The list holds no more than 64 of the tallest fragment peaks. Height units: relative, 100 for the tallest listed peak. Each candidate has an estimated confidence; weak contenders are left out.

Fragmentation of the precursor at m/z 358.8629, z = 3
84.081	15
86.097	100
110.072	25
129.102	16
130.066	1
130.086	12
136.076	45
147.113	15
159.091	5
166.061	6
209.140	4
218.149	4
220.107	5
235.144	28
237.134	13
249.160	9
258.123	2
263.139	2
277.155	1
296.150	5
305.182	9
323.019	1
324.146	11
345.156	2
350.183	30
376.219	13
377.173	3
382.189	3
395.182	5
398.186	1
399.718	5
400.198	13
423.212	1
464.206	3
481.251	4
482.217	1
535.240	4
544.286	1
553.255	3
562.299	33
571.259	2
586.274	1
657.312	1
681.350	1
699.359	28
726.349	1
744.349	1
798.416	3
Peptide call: IYVHWASAK [secure]
Chemical formula: C52H75N13O12
Monoisotopic mass: 1073.5658 Da
Intensity explained: 93%
Backbone bonds with an ion: 8 of 8
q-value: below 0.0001
Species: Sordaria macrospora
Interpreted peaks:
m/z 147.11: y1
m/z 218.15: y2
m/z 305.18: y3
m/z 562.30: y5
m/z 798.42: y7
m/z 399.72: y7^2
m/z 481.25: y8^2
m/z 277.16: b2
m/z 376.22: b3
m/z 699.36: b5
m/z 350.18: b5^2
m/z 129.10: y1-18
m/z 130.09: y1-17
m/z 544.29: y5-18
m/z 681.35: b5-18
m/z 249.16: a2
m/z 209.14: int. VH-28
m/z 235.14: int. YV-28
m/z 237.13: int. VH
m/z 258.12: int. WA
m/z 263.14: int. YV
m/z 296.15: int. HW-28
m/z 324.15: int. HW
m/z 345.16: int. WAS
m/z 395.18: int. HWA
m/z 400.20: int. YVH
m/z 423.21: int. VHW
m/z 482.22: int. HWAS
m/z 586.27: int. YVHW
m/z 84.08: Imm-K-17
m/z 86.10: Imm-L/I
m/z 110.07: Imm-H
m/z 136.08: Imm-Y
m/z 159.09: Imm-W

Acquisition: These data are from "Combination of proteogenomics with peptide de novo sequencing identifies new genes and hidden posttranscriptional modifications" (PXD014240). The sample was prepared from Sordaria macrospora. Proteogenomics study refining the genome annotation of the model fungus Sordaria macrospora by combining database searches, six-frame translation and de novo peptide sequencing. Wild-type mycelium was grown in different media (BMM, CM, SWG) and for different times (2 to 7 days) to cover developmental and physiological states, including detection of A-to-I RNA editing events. Cleavage enzyme: trypsin.